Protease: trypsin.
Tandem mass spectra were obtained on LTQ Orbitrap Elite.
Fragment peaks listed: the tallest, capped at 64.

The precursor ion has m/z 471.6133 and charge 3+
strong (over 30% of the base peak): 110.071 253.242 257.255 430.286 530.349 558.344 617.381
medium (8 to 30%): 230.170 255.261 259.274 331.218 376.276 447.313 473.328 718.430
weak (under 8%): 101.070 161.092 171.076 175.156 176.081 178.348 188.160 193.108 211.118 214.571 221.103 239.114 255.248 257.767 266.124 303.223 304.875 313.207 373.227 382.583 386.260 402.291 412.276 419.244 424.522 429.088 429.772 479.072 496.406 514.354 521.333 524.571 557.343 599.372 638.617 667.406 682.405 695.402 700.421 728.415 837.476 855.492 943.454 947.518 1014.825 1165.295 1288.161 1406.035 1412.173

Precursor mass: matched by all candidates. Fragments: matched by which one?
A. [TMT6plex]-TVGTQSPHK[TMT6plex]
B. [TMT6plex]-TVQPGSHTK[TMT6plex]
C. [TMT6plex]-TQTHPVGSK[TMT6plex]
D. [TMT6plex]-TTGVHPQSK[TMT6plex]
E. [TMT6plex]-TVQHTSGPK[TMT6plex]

E, namely [TMT6plex]-TVQHTSGPK[TMT6plex]. Matched b and y fragment ions: 3 for A, 5 for B, 2 for C, 2 for D and 10 for E.

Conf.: 99%
Annotation:
376.276  y1
473.328  y2
530.349  y3
617.381  y4
718.430  y5
855.492  y6
331.218  b1
430.286  b2
558.344  b3
695.402  b4
599.372  y4-18
700.421  y5-18
837.476  y6-18
419.244  y6-18(2+)
412.276  b2-18
303.223  a1
402.291  a2
667.406  a4
211.118  internal-HT-28
221.103  internal-HT-18
239.114  internal-HT
266.124  internal-QH
101.070  Q immonium
110.071  H immonium
230.170  tag ion